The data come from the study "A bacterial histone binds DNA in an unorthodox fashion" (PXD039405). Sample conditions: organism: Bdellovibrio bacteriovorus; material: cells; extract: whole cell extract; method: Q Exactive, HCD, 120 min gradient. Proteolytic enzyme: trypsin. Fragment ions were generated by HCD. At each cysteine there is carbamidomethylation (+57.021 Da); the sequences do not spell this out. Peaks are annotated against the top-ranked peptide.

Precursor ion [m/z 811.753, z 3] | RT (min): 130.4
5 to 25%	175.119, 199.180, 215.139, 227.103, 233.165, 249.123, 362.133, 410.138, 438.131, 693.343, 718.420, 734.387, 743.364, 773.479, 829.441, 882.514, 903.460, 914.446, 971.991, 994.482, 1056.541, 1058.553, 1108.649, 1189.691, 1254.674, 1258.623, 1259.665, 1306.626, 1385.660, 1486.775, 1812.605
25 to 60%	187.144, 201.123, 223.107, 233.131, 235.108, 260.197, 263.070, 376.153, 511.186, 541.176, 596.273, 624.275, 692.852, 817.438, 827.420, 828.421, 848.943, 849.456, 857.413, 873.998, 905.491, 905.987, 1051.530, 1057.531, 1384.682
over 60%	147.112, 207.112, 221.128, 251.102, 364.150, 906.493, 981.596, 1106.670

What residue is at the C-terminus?
It is lysine (K).

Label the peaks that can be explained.
147.112 y(1)
187.144 y(3)++
221.128 a(2)
249.123 b(2)
260.197 y(2)
364.150 b(3)
376.153 internal DM[Oxidation]I
410.138 internal FDM[Oxidation]
511.186 b(4)
596.273 a(5)
624.275 b(5)
773.479 y(7)
848.943 y(15)++
905.491 y(16)++
905.987 y(16)++ isotope
906.493 y(16)++ 2nd isotope
1189.691 y(11)-CH4SO

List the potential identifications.
TFDM[Oxidation]IISDLQM[Oxidation]PHVTGIELLK, 99%

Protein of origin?
Fis family transcriptional regulator (AZI86_12160, A0A150WM96, Bdellovibrio bacteriovorus), residues 46 to 66; the same sequence is also encoded elsewhere (other genes: 3).

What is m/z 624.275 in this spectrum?
Identity of m/z 624.275: b(5) - the first 5 residues (TFDMI), charge 1+.

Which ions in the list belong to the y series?
y1, y2, y3, y7, y15 and y16.

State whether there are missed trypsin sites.
No site was missed.